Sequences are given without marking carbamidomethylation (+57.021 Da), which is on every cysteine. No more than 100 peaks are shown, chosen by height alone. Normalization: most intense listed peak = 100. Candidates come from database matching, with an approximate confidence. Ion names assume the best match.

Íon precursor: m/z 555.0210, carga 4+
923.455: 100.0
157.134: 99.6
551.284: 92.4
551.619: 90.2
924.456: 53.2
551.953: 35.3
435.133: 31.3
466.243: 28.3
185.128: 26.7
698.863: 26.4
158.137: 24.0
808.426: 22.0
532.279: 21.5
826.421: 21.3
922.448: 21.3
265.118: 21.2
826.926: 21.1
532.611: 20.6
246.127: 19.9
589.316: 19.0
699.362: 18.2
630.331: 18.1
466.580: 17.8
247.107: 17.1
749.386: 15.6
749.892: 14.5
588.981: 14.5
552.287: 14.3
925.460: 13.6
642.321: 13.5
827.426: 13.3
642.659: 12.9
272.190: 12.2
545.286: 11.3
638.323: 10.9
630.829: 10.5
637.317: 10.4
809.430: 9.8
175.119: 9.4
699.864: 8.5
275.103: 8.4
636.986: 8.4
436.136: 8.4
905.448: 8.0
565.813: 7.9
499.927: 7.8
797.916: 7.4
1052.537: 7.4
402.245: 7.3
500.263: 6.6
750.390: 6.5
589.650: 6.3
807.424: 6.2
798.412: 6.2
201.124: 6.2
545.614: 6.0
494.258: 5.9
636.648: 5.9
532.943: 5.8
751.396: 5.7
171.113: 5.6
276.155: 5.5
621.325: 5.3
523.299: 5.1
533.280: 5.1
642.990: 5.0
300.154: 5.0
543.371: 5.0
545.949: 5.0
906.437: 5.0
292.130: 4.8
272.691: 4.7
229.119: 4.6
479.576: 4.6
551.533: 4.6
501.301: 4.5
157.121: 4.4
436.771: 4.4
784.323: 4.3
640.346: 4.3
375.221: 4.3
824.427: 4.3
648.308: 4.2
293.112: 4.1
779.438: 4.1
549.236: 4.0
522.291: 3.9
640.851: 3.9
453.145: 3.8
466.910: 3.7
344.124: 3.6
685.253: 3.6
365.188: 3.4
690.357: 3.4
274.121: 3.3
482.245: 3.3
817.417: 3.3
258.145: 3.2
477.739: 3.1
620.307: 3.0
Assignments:
y1: 175.119
y4: 543.371
y4++: 272.190
y7++: 436.771
y9++: 565.813
y10++: 630.331
y11++: 698.863
y11+++: 466.243
y12++: 749.386
y12+++: 499.927
y13++: 797.916
y13+++: 532.279
y14++: 826.421
y14+++: 551.284
y15+++: 588.981
y16+++: 642.321
b2: 293.112
b3: 453.145
y10-H2O++: 621.325
y11-NH3++: 690.357
y14-H2O++: 817.417
b2-H2O: 275.103
b3-H2O: 435.133
a2: 265.118
internal-LG: 171.113
internal-DL-CO: 201.124
internal-DL: 229.119
internal-CL-CO: 246.127
internal-CL: 274.121
y4++ M+1: 272.691
b3-H2O M+1: 436.136
y11+++ M+1: 466.580
y11+++ M+2: 466.910
y12+++ M+1: 500.263
y13+++ M+1: 532.611
y13+++ M+2: 532.943
y13+++ M+3: 533.280
y14+++ M+1: 551.619
y14+++ M+2: 551.953
y14+++ M+3: 552.287
y15+++ M+1: 589.316
y15+++ M+2: 589.650
y10++ M+1: 630.829
y16+++ M+1: 642.659
y16+++ M+2: 642.990
y11++ M+1: 699.362
y11++ M+2: 699.864
y12++ M+1: 749.892
y12++ M+2: 750.390
y13++ M+1: 798.412
y14++ M+1: 826.926
y14++ M+2: 827.426
First choice: EYCLGPTHEEEITDLVRR
How sure: 0.99
PTMs: only the fixed ones; Intensity explained: 57%; Bond coverage: 11 of 17; Species: Aquifex aeolicus; Precursor neutral mass: 2216.055 Da
Probable co-eluting peptide: AIDGLDFVEK, 2+, precursor 553.79. Ions: b2 185.128, y2 276.155, b3 300.154, y3 375.221, y4 522.291, y5 637.317, y7 807.424, y8 922.448

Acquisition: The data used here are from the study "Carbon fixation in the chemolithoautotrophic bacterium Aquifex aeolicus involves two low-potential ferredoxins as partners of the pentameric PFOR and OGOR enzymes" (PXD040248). In terms of species, the sample is from Aquifex aeolicus. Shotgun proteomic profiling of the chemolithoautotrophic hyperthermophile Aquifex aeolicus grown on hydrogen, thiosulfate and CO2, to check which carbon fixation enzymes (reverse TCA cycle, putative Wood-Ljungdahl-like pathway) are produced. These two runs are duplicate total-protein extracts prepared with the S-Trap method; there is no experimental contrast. Experimental condition: strain: VF5; material: cells; medium: SME mineral medium with H2/CO2 and thiosulfate; time: late exponential phase; extract: soluble fraction. The enzyme used for digestion was trypsin. Data were collected with HCD fragmentation on Q Exactive.